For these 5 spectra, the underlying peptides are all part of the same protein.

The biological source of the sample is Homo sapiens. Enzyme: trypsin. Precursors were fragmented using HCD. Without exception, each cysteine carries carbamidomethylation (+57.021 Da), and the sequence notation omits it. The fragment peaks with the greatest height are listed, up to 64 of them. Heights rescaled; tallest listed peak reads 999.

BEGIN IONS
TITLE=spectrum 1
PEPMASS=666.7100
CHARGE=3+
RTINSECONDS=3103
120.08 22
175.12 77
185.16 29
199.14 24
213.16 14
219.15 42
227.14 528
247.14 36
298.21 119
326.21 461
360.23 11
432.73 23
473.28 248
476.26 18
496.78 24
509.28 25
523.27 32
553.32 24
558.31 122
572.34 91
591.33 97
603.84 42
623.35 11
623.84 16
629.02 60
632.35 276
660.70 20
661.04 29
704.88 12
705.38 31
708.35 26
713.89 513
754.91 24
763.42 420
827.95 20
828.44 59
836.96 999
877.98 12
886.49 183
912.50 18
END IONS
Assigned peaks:
- 175.12: y1
- 523.27: y4
- 708.35: y6
- 432.73: y7(2+)
- 496.78: y8(2+)
- 553.32: y9(2+)
- 603.84: y10(2+)
- 632.35: y11(2+)
- 713.89: y12(2+)
- 763.42: y13(2+)
- 836.96: y14(2+)
- 558.31: y14(3+)
- 886.49: y15(2+)
- 591.33: y15(3+)
- 629.02: y16(3+)
- 227.14: b2
- 326.21: b3
- 473.28: b4
- 572.34: b5
- 912.50: b16(2+)
- 623.35: y11-18(2+)
- 623.84: y11-17(2+)
- 704.88: y12-18(2+)
- 705.38: y12-17(2+)
- 754.91: y13-17(2+)
- 827.95: y14-18(2+)
- 828.44: y14-17(2+)
- 877.98: y15-17(2+)
- 199.14: a2
- 298.21: a3
- 660.70: p-18(3+)
- 661.04: p-17(3+)
- 185.16: internal-LV-28
- 213.16: internal-LV
- 219.15: internal-VF-28
- 247.14: internal-VF
- 360.23: internal-LVF
- 120.08: immonium F
Best candidate: [+42.0106]-ALVFVYGTLKRGQPNHR
Certainty: good, 90%

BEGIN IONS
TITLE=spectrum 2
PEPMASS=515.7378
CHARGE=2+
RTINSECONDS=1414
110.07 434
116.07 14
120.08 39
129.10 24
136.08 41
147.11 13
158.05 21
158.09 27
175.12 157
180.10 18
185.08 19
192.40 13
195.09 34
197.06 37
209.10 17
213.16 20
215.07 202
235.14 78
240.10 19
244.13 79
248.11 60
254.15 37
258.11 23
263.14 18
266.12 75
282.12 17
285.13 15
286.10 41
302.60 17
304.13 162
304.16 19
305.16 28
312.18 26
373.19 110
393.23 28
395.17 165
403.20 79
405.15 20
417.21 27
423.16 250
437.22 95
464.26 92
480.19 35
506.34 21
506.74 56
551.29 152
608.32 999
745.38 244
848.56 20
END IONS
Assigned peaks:
- 175.12: y1
- 393.23: y3
- 464.26: y4
- 551.29: y5
- 608.32: y6
- 745.38: y7
- 373.19: y7(2+)
- 437.22: y9(2+)
- 158.05: b1
- 215.07: b2
- 286.10: b3
- 423.16: b4
- 480.19: b5
- 158.09: y1-17
- 305.16: y2-17
- 197.06: b2-18
- 405.15: b4-18
- 258.11: a3
- 395.17: a4
- 506.74: p-18(2+)
- 195.09: internal-HG
- 209.10: internal-AH
- 266.12: internal-GAH
- 282.12: internal-HGS
- 110.07: immonium H
- 120.08: immonium F
Best candidate: [+42.0106]-DGAHGSAAFR
Certainty: firm, 99%

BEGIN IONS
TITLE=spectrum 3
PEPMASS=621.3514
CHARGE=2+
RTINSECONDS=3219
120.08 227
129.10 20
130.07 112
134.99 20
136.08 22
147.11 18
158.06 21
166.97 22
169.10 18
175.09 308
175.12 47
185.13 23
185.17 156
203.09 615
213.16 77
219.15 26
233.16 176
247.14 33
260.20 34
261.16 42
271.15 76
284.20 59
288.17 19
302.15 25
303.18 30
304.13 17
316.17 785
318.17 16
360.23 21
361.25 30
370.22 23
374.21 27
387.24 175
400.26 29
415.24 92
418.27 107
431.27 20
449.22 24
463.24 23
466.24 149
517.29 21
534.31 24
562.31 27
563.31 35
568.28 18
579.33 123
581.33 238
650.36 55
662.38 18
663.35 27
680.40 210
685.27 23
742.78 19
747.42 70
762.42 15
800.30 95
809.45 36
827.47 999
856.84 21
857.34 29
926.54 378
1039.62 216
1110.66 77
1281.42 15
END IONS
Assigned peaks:
- 147.11: y1
- 260.20: y2
- 361.25: y3
- 418.27: y4
- 581.33: y5
- 680.40: y6
- 827.47: y7
- 926.54: y8
- 1039.62: y9
- 1110.66: y10
- 203.09: b2
- 316.17: b3
- 415.24: b4
- 562.31: b5
- 129.10: y1-18
- 400.26: y4-18
- 662.38: y6-18
- 175.09: a2
- 288.17: a3
- 387.24: a4
- 534.31: a5
- 185.13: internal-AL
- 185.17: internal-LV-28
- 213.16: internal-LV
- 219.15: internal-VF-28
- 247.14: internal-VF
- 284.20: internal-ALV
- 360.23: internal-LVF
- 431.27: internal-ALVF
- 120.08: immonium F
- 136.08: immonium Y
Best candidate: MALVFVYGTLK
Certainty: firm, 99%

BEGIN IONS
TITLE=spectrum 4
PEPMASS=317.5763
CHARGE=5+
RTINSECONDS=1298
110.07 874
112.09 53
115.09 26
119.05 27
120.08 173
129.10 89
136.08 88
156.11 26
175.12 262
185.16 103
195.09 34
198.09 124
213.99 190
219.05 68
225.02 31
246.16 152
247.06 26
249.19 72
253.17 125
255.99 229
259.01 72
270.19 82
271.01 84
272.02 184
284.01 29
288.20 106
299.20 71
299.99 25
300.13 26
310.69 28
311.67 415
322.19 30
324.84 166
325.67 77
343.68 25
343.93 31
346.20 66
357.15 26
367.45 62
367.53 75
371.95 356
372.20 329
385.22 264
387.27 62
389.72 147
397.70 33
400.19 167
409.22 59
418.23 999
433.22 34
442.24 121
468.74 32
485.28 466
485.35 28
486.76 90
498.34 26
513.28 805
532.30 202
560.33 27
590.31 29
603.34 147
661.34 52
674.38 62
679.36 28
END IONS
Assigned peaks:
- 175.12: y1
- 246.16: y2
- 310.69: y5(2+)
- 346.20: y6(2+)
- 389.72: y7(2+)
- 418.23: y8(2+)
- 486.76: y9(2+)
- 324.84: y9(3+)
- 367.53: y11(3+)
- 532.30: y4-17
- 603.34: y5-17
- 674.38: y6-17
- 409.22: y8-18(2+)
- 513.28: y10-18(2+)
- 661.34: b13-17(2+)
- 185.16: a2
- 195.09: internal-HG
- 270.19: internal-LR
- 385.22: internal-LRD
- 400.19: internal-RDGA
- 442.24: internal-LRDG
- 110.07: immonium H
- 112.09: immonium R-17
- 120.08: immonium F
Best candidate: VLRDGAHGSAAFRAR
Certainty: firm, 99%

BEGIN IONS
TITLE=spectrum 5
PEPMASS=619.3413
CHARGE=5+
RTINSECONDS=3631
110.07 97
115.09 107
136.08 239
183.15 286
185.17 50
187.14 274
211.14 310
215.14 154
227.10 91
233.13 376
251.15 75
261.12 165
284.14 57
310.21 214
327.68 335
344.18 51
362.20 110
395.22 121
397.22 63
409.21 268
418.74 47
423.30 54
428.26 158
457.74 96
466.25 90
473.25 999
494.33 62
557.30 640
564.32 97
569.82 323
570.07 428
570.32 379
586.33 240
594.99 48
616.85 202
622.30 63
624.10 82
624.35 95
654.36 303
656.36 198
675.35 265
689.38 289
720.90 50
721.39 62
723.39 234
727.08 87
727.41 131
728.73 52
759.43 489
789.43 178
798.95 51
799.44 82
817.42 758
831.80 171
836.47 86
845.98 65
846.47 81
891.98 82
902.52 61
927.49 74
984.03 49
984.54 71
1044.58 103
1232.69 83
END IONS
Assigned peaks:
- 473.25: y5
- 586.33: y6
- 723.39: y7
- 362.20: y7(2+)
- 836.47: y8
- 418.74: y8(2+)
- 1232.69: y11
- 616.85: y11(2+)
- 798.95: y14(2+)
- 891.98: y16(2+)
- 594.99: y16(3+)
- 927.49: y17(2+)
- 984.03: y18(2+)
- 656.36: y18(3+)
- 689.38: y19(3+)
- 727.08: y20(3+)
- 759.43: y21(3+)
- 428.26: b4
- 557.30: b5
- 654.36: b6
- 327.68: b6(2+)
- 817.42: b7
- 409.21: b7(2+)
- 457.74: b8(2+)
- 789.43: a7
- 183.15: internal-PL-28
- 187.14: internal-TL-28
- 211.14: internal-PL
- 215.14: internal-TL
- 227.10: internal-EP
- 233.13: internal-PY-28
- 251.15: internal-LH
- 261.12: internal-PY
- 284.14: internal-PW
- 310.21: internal-PLV
- 344.18: internal-TLE
- 397.22: internal-IPW
- 423.30: internal-PLVI
- 494.33: internal-PLVIA
- 110.07: immonium H
- 136.08: immonium Y
- 727.41: y20(3+) isotope
- 984.54: y18(2+) isotope
Best candidate: GRTLEPYPLVIAGEHNIPWLLHLPGSGR
Certainty: firm, 99%

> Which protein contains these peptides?
Gamma-glutamylaminecyclotransferase (GGACT, Q9BVM4).

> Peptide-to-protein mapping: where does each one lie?
MALVFVYGTLK (1-11), ALVFVYGTLKRGQPNHR (2-18), VLRDGAHGSAAFRAR (19-33), DGAHGSAAFR (22-31), GRTLEPYPLVIAGEHNIPWLLHLPGSGR (34-61).

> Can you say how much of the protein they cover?
61 of 153 residues covered (40%).